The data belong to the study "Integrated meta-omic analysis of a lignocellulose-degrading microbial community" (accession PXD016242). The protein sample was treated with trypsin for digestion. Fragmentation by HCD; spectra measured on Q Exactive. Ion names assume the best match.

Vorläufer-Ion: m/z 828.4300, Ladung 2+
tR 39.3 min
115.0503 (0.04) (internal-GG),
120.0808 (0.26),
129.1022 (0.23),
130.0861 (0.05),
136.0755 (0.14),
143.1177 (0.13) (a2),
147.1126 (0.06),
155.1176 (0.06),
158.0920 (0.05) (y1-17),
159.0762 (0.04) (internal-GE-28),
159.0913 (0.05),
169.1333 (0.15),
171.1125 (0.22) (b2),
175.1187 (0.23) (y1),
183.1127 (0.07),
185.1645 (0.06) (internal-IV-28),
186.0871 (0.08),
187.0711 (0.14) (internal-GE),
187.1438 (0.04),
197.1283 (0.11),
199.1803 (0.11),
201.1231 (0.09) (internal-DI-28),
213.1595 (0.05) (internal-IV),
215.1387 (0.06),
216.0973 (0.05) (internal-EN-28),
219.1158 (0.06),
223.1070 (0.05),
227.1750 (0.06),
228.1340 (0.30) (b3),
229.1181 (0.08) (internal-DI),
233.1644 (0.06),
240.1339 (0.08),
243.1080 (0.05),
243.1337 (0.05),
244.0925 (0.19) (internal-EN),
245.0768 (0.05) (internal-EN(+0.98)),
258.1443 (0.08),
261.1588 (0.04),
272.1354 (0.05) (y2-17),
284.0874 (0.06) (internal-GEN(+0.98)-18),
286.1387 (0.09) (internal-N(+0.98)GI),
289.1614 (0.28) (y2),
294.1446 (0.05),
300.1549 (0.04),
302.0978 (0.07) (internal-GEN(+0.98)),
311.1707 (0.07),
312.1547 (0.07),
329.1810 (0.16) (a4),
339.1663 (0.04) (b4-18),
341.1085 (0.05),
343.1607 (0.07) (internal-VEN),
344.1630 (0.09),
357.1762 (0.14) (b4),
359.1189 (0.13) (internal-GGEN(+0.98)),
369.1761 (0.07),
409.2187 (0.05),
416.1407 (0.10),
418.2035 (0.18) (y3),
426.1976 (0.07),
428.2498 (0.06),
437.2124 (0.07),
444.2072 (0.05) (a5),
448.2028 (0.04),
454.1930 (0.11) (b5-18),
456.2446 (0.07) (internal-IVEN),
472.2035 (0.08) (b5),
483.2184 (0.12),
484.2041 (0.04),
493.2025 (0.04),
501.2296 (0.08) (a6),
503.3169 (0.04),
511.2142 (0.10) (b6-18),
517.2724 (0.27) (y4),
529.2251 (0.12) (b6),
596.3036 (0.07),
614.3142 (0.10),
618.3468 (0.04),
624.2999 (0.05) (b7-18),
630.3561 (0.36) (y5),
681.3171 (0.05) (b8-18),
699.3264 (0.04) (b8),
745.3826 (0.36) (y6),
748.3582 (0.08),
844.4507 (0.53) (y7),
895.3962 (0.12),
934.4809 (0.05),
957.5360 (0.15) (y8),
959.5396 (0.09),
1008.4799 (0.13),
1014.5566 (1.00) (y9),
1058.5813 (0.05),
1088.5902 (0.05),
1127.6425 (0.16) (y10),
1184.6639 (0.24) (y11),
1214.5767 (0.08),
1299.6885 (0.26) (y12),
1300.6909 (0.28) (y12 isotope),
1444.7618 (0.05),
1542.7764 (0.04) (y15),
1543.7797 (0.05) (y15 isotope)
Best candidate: IGGEN(+0.98)GIGIVDIVENR
Probability: 0.90
Alternative assignments: IGGEN(+0.98)GIGIVDLVENR 0.10
Mass alone cannot separate the I and L versions.
Formula: C70H118N20O26
Calculated mass: 1654.8526 Da
Precursor error: -4.3 ppm
Matched intensity: 65%
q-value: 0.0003
Measured neutral mass: 1654.845 Da
Order not fixed by the main ion series: none